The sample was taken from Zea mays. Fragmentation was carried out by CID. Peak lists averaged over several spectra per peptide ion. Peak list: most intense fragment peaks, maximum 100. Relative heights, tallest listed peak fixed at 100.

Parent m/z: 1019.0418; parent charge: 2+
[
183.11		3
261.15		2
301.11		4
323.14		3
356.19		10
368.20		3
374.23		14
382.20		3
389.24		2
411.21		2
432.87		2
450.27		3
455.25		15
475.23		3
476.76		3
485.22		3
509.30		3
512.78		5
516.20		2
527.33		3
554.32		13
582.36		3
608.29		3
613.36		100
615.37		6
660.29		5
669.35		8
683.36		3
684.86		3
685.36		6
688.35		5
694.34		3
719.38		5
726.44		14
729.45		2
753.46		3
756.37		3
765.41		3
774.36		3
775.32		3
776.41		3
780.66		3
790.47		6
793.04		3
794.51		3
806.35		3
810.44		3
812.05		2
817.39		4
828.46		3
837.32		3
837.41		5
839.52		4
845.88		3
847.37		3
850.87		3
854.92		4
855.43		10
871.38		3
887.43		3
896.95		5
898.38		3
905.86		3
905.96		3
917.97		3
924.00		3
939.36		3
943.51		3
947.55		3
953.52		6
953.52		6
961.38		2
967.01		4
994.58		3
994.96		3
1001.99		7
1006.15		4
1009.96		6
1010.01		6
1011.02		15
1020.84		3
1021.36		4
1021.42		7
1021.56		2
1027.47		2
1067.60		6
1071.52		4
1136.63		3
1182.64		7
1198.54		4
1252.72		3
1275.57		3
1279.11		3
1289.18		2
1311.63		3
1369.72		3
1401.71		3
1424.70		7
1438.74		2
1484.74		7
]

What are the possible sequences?
NLQVVDWDNNLIPAANLK (99%)

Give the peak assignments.
613.36,y6
455.25,b4
726.44,y7
374.23,y3
554.32,b5
356.19,b3
855.43,b7
669.35,b6
1182.64,y11
1424.70,b12
1010.01,prec-H2O 2+
1067.60,y10
896.95,y16-NH3 2+
837.41,b7-H2O
1198.54,b10
839.52,y8
684.86,y12 2+
1311.63,b11
516.20,internal VDWD